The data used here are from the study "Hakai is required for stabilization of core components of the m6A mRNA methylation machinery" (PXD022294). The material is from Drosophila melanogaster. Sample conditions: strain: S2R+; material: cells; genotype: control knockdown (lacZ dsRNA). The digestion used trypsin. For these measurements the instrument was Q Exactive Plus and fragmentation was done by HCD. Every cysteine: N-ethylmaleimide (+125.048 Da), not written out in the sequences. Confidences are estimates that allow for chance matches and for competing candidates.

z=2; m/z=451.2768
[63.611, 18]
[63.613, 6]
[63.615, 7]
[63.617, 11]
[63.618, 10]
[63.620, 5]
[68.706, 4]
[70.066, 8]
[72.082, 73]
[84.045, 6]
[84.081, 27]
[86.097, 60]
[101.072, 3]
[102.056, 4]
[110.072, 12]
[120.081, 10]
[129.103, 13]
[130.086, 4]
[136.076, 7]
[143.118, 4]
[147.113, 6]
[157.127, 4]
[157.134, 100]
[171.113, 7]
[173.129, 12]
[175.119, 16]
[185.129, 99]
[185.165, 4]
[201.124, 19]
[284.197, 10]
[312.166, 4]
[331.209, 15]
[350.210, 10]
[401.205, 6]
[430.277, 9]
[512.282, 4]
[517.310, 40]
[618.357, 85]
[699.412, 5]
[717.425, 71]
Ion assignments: y1+ at 175.119 | y3+ at 331.209 | y4+ at 430.277 | y5+ at 517.310 | y6+ at 618.357 | y7+ at 717.425 | b2+ at 185.129 | b3+ at 284.197 | y7-H2O+ at 699.412 | y7-H2O++ at 350.210 | a2+ at 157.134 | int(VT-CO) at 173.129 | int(VT) at 201.124 | immonium V at 72.082 | immonium L/I at 86.097
Ranking:
  ALVTSVGVR: 99%
Mods: none
Elemental formula: C39H72N12O12
Monoisotopic mass: 900.5393 Da
Precursor error: -0.2 ppm
Cleavages seen: 6 of 8
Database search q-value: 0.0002
Precursor neutral mass: 900.539 Da
Stretches of unproven order: A1-L2, G7-V8